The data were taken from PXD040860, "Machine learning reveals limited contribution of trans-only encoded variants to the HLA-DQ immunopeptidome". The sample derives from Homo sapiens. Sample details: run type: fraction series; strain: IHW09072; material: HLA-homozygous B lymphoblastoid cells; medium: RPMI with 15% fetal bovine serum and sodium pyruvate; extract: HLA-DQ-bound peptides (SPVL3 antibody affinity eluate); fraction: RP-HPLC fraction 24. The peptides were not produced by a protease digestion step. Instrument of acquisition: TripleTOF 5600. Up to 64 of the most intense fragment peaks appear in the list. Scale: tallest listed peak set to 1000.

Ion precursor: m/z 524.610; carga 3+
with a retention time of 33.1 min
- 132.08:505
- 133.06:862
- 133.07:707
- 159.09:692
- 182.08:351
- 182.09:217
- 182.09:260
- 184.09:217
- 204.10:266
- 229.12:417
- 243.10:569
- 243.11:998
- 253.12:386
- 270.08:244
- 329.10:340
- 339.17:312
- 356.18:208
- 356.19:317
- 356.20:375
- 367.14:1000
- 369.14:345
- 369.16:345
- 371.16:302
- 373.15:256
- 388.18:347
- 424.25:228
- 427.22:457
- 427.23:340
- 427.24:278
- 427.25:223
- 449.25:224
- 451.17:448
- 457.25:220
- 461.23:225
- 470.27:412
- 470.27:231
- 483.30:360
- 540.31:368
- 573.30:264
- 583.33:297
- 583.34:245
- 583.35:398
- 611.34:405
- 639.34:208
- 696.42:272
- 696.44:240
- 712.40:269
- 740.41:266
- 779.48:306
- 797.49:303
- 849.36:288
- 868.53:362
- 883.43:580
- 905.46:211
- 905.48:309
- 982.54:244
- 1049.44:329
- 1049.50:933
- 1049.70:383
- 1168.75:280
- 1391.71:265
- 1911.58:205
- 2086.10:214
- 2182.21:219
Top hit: NQLALATWTIQGAAN
Confidence: very strong, 99%
Close rivals: nothing close
Mods: none
Matched intensity: 24%
Measured neutral mass: 1570.808 Da
Peaks accounted for: y(1) = 133.06; imm. W = 159.09; y(2) = 204.10; b(2) = 243.11; b(3)-NH3 = 339.17; b(3) = 356.19; b(4) = 427.23; b(5) = 540.31; y(6) = 573.30; a(6) = 583.35; b(6) = 611.34; b(7) = 712.40